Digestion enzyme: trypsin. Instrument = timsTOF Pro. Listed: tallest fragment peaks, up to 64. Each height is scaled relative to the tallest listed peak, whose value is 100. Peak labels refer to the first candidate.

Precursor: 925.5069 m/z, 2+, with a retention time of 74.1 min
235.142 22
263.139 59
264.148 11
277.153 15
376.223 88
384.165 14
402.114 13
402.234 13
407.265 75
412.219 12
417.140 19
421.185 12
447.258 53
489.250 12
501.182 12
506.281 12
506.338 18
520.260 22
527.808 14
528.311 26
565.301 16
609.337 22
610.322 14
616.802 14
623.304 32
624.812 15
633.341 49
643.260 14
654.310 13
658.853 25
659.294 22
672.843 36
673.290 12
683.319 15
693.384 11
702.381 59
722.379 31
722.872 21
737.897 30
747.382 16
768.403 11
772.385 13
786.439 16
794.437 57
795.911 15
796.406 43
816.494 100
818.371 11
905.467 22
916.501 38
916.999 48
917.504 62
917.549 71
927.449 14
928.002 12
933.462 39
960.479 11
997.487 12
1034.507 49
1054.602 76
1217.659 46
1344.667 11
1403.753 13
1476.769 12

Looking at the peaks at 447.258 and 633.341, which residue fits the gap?
Here the gap is 186.083, a match for tryptophan (W) with its residue mass of 186.079.

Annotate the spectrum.
816.494 is y7, 376.223 is b3, 1054.602 is y9, 407.265 is y3, 917.549 is y8, 917.504 is precursor-NH3 2+ M+1, 702.381 is y11 2+, 263.139 is b2, 794.437 is y13 2+, 447.258 is b4, 633.341 is b5, 1034.507 is b8, 916.999 is precursor-NH3 2+, 1217.659 is y10, 796.406 is b6, 933.462 is b7, 916.501 is precursor-H2O 2+, 672.843 is b11 2+, 623.304 is b10 2+, 722.379 is b12 2+, 737.897 is y12 2+, 905.467 is a7, 235.142 is a2, 609.337 is y10 2+, 506.338 is y4, 277.153 is internal YL, 795.911 is b13 2+, 527.808 is y9 2+, 1403.753 is y11, 421.185 is internal AWY, 412.219 is internal TPNV, 693.384 is y11-H2O 2+, 768.403 is a6, 1344.667 is b11

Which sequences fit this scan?
VYLAWYHTPNVVFIK
Probability correct: 0.99

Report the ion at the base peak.
It is y7 at m/z 816.494: the last 7 residues (PNVVFIK), charge 1+.